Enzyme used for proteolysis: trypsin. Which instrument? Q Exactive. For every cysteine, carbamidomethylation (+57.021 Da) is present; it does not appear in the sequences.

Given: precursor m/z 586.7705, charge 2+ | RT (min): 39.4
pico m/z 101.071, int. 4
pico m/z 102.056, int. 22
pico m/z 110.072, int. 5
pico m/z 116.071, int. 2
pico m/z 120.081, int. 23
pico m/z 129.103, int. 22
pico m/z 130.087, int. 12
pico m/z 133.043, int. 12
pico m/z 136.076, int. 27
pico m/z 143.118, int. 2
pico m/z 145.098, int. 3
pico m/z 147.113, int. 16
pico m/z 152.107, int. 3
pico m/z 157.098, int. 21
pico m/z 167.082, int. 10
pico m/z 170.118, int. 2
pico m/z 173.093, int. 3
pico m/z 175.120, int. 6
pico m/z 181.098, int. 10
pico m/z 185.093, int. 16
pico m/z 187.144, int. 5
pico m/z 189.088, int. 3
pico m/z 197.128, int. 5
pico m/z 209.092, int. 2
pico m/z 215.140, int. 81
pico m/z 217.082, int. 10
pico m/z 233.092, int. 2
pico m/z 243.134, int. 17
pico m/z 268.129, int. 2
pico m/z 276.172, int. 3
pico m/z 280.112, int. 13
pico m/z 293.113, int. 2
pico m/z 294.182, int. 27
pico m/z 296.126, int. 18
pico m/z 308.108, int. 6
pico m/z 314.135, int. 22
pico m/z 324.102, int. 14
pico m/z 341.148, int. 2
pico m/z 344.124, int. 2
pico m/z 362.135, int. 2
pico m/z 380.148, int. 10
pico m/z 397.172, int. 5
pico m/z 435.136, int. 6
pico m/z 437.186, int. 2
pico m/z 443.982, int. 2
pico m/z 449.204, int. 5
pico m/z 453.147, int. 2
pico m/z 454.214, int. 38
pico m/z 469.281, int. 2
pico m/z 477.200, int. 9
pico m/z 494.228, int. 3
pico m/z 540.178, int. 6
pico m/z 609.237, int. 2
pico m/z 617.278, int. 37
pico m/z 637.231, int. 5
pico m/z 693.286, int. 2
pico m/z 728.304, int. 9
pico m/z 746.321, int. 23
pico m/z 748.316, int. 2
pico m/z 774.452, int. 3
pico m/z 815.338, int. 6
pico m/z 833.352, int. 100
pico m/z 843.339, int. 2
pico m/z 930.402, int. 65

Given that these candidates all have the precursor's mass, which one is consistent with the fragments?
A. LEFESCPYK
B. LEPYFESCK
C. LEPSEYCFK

C
Matching b and y ions: 3 for A, 4 for B and 8 for C.

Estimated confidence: almost certain
Ion assignments:
mz,ion
147.113,y(1)
294.182,y(2)
454.214,y(3)
617.278,y(4)
746.321,y(5)
833.352,y(6)
930.402,y(7)
243.134,b(2)
129.103,y(1)-H2O
130.087,y(1)-NH3
276.172,y(2)-H2O
437.186,y(3)-NH3
728.304,y(5)-H2O
815.338,y(6)-H2O
215.140,a(2)
157.098,int(PS-CO)
167.082,int(PS-H2O)
185.093,int(PS)
189.088,int(SE-CO)
217.082,int(SE)
280.112,int(CF-CO)
293.113,int(EY)
296.126,int(EPS-H2O)
308.108,int(CF)
314.135,int(EPS)
324.102,int(YC)
362.135,int(SEY-H2O)
380.148,int(SEY)
435.136,int(EYC-H2O)
453.147,int(EYC)
477.200,int(PSEY)
540.178,int(SEYC)
637.231,int(PSEYC)
102.056,immonium E
120.081,immonium F
133.043,immonium C(cam)
136.076,immonium Y